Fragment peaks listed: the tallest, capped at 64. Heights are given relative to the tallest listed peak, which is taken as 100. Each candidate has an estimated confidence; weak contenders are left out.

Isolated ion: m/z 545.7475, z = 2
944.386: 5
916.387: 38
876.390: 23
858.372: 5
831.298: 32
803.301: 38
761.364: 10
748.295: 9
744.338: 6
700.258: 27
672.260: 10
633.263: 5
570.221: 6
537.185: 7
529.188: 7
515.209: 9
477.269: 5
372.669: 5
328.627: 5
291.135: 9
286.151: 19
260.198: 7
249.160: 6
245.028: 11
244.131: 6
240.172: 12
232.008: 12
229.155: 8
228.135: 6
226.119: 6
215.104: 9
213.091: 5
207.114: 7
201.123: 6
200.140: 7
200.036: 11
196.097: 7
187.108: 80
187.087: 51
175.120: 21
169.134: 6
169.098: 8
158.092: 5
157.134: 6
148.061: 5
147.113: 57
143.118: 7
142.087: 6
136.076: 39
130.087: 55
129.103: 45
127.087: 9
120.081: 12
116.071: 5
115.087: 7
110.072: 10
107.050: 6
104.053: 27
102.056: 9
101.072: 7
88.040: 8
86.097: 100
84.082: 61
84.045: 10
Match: no confident match
Neutral mass: 1089.480 Da

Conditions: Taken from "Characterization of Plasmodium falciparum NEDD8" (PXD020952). This one is from Plasmodium falciparum D10. The proteins had been digested by trypsin. MS2 spectra: HCD, acquired on Q Exactive HF.